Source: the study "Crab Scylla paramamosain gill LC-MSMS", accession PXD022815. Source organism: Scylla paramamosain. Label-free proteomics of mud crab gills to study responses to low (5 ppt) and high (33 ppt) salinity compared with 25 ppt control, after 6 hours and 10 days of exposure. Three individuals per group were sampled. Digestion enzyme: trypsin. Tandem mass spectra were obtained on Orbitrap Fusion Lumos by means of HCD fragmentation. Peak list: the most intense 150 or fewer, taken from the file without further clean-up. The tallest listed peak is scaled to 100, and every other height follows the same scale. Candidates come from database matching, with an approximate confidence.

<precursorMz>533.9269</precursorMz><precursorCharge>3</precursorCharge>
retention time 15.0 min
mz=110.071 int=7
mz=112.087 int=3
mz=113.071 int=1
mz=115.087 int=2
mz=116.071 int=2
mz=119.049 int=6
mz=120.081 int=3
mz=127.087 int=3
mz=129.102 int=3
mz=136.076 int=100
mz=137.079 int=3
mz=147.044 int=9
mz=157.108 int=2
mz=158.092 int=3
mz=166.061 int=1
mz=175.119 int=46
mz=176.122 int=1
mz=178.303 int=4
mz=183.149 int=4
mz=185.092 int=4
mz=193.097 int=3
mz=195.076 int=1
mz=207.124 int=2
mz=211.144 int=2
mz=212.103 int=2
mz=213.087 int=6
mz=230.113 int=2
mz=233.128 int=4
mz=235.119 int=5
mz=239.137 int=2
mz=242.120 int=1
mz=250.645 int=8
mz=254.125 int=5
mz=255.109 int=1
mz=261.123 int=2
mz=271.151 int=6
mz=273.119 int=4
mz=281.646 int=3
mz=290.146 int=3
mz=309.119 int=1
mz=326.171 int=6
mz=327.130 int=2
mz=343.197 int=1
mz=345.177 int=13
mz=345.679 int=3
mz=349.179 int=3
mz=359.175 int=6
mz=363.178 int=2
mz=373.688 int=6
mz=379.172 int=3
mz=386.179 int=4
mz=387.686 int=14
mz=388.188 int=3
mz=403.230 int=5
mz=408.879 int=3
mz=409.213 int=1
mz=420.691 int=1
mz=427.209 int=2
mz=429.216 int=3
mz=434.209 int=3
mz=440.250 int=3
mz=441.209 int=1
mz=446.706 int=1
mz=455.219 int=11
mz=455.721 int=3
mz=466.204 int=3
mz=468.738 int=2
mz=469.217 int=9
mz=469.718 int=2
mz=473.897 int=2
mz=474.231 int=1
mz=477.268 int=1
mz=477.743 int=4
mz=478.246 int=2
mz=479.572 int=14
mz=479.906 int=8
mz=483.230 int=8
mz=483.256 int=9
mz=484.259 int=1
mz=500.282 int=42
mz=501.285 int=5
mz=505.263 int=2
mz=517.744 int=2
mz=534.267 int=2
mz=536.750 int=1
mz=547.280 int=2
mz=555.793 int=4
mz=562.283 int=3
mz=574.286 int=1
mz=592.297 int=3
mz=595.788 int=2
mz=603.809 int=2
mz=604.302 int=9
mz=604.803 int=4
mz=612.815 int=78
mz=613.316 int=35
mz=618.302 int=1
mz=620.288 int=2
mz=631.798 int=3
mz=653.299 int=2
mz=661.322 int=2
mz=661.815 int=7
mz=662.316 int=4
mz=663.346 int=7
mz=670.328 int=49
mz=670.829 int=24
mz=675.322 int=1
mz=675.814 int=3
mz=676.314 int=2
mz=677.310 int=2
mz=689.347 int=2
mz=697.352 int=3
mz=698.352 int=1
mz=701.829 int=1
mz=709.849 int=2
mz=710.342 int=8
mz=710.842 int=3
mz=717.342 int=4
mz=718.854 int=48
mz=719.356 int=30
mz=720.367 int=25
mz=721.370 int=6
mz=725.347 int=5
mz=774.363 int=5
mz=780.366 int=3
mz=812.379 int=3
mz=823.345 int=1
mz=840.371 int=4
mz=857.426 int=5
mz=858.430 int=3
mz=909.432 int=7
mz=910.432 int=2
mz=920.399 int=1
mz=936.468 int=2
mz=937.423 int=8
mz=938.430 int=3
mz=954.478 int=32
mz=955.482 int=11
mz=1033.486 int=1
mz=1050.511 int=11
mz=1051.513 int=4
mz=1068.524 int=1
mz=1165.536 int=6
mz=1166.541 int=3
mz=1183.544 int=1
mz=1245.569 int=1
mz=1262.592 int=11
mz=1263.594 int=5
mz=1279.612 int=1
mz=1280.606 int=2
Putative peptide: YPDNRPHGYPLDR (99%)
Chemical formula: C71H102N22O21; Explained intensity: 73%; Bonds covered: 11 of 12
Peak labels:
y1+: 175.119
y2+: 290.146
y3+: 403.230
y4+: 500.282
y4++: 250.645
y5+: 663.346
y7+: 857.426
y7++: 429.216
y8+: 954.478
y8++: 477.743
y9++: 555.793
y10++: 612.815
y10+++: 408.879
y11++: 670.328
y12++: 718.854
y12+++: 479.572
b2+: 261.123
b8+: 937.423
b8++: 469.217
y1-H2O+: 157.108
y1-NH3+: 158.092
y2-NH3+: 273.119
y4-NH3+: 483.256
y8-H2O+: 936.468
y8-H2O++: 468.738
y9-NH3++: 547.280
y10-H2O++: 603.809
y10-NH3++: 604.302
y11-H2O++: 661.322
y11-NH3++: 661.815
y12-H2O++: 709.849
y12-NH3++: 710.342
b8-NH3+: 920.399
a2+: 233.128
a8+: 909.432
int. PL-CO: 183.149
int. PD-CO: 185.092
int. PH-CO: 207.124
int. PL: 211.144
int. PD: 213.087
int. PH: 235.119
int. NR: 271.151
int. PLD: 326.171
int. PDN: 327.130
int. DNR: 386.179
int. PDNR: 483.230
int. NRPH: 505.263
int. PDNRPH: 717.342
Imm-H: 110.071
Imm-R-NH3: 112.087
Imm-Y: 136.076
Imm-Y M+1: 137.079
y1+ M+1: 176.122
y10+++ M+1: 409.213
b8++ M+1: 469.718
y8++ M+1: 478.246
y12+++ M+1: 479.906
y4-NH3+ M+1: 484.259
y4+ M+1: 501.285
y10-NH3++ M+1: 604.803
y10++ M+1: 613.316
y11-NH3++ M+1: 662.316
y11++ M+1: 670.829
y12-NH3++ M+1: 710.842
y12++ M+1: 719.356
y7+ M+1: 858.430
a8+ M+1: 910.432
b8+ M+1: 938.430
y8+ M+1: 955.482